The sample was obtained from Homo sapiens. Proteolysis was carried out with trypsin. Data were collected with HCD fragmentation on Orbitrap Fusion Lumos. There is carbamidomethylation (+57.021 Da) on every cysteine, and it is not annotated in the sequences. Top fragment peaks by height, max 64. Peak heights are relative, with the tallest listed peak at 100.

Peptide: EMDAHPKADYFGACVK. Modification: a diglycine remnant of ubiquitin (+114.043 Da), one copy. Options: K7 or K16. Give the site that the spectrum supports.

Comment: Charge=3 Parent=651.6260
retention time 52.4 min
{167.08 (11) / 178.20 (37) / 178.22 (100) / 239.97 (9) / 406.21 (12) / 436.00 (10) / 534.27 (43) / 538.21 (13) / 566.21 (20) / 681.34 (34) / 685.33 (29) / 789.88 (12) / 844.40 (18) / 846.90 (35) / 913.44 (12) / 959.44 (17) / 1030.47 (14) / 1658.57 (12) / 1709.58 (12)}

Answer: K7 (EMDAHPK[GG]ADYFGACVK). What is seen for y5+ at 534.27, y6+ at 681.34 and y7+ at 844.40 fits K7 and does not fit K16.

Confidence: confident, 99%
Peaks accounted for: 406.21 (y3+); 534.27 (y5+); 566.21 (b5-H2O+); 681.34 (y6+); 685.33 (y11++); 844.40 (y7+); 846.90 (y14++); 959.44 (y8+); 1030.47 (y9+)